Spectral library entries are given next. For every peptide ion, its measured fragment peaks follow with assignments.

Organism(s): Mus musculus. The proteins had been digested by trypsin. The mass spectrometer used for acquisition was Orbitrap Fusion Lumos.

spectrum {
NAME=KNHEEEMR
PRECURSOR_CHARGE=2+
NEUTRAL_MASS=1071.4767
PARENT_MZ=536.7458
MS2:
110.071 [3] (imm(H))
129.102 [10]
147.066 [10]
149.045 [27]
167.056 [6]
175.119 [4] (y1)
221.084 [12]
223.063 [8]
225.042 [3]
226.118 [4] (b2-NH3)
239.094 [5]
243.144 [4] (b2)
252.109 [3]
281.051 [100]
294.952 [4]
297.082 [3]
299.062 [95]
306.159 [11] (y2)
326.966 [6]
341.017 [14]
344.975 [9]
359.027 [11]
380.206 [2] (b3)
415.037 [59]
415.677 [11] (y6 2+)
435.203 [3] (y3)
455.674 [3]
464.186 [4] (y7-NH3 2+)
472.700 [11] (y7 2+)
503.107 [19]
519.230 [3]
519.721 [5]
527.747 [3] (parent-H2O 2+)
528.232 [19] (parent-NH3 2+)
564.248 [6] (y4)
693.285 [12] (y5)
830.345 [18] (y6)
927.359 [3] (y7-NH3)
944.386 [13] (y7)
955.359 [3]
}
Probability correct: 0.99

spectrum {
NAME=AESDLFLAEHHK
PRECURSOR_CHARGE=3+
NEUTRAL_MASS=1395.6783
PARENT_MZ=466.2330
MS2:
102.055 [37] (imm(E))
110.072 [12] (imm(H))
120.081 [32] (imm(F))
129.102 [10] (y1-H2O)
147.113 [11] (y1)
155.082 [34]
173.092 [100] (a2)
173.128 [10]
201.087 [47] (b2)
201.122 [11]
203.066 [17] (internal SD)
215.139 [22]
233.165 [20] (internal LF-CO)
243.135 [21]
261.159 [12] (internal LF)
266.162 [17] (y2-H2O)
275.125 [13] (internal HH)
284.172 [29] (y2)
316.150 [49] (internal SDL)
332.111 [10] (internal ESD)
363.028 [10]
367.703 [8] (y6 2+)
421.231 [25] (y3)
433.082 [14]
441.236 [13] (y7 2+)
463.218 [11] (internal SDLF)
475.218 [13]
476.227 [11]
515.334 [10]
550.274 [16] (y4)
574.299 [10]
575.300 [13]
598.809 [13] (y10 2+)
621.310 [58] (y5)
687.380 [23]
688.380 [42]
734.394 [58] (y6)
817.420 [16]
881.466 [40] (y7)
885.419 [9]
}
Probability correct: 0.99